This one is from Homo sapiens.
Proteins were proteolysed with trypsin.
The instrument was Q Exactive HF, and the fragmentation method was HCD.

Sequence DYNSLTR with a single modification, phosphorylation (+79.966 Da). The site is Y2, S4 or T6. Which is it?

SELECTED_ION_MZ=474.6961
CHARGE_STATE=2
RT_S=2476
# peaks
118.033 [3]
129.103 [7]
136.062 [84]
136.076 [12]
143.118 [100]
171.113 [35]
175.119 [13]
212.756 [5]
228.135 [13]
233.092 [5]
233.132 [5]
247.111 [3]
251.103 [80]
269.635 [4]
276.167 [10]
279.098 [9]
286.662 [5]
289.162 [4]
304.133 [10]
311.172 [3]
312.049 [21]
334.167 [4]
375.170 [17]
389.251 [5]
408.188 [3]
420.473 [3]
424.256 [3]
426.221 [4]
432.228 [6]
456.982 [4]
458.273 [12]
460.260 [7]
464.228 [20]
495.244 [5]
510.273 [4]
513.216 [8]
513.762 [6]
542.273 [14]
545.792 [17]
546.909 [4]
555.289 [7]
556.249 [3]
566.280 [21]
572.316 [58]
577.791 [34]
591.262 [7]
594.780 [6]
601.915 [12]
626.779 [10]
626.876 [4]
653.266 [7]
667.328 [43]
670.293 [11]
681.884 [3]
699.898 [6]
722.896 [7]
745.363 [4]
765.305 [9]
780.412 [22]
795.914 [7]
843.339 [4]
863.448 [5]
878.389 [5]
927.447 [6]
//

S4, not Y2, is consistent with b2 at 279.098, y4 at 556.249 and y5 at 670.293. A modification at S4 accounts for y2 at 276.167 and y3 at 389.251, whereas one at T6 does not. The site turns out to be S4: DYNS(ph)LTR.

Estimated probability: 99%
Annotation:
251.103 a2
572.316 y5-H3PO4
175.119 y1
136.076 Y immonium
458.273 y4-H3PO4
670.293 y5
276.167 y2
279.098 b2
653.266 y5-NH3
286.662 y5-H3PO4^2+
389.251 y3
556.249 y4